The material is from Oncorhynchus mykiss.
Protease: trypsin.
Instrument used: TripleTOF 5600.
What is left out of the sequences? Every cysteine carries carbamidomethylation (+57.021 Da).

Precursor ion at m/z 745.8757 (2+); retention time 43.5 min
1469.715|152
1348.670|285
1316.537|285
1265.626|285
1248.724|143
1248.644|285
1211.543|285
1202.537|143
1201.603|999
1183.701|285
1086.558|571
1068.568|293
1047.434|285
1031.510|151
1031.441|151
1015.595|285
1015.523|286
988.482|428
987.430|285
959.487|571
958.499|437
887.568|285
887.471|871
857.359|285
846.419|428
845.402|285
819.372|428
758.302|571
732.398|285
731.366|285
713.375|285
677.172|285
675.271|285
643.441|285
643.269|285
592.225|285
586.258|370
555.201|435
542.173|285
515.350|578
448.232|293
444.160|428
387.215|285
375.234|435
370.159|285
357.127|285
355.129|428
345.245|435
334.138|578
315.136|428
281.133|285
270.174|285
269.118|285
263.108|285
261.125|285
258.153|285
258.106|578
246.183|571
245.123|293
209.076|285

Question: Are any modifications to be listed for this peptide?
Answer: No.

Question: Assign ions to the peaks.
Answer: {"y2+": 246.183, "y3+": 345.245, "y5+": 515.350, "y8+": 887.471, "y9+": 1015.523, "y10+": 1086.558, "y11+": 1201.603, "y12+": 1348.670, "b10+": 1047.434, "y10-H2O+": 1068.568, "b6-H2O+": 586.258, "int(AFD)": 334.138}

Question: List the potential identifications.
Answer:
* AAFDAQDEQAVVVK	0.99

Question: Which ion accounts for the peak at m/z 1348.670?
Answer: m/z: 1348.670 | Ion: y12+ | Description: the last 12 residues (FDAQDEQAVVVK), charge 1+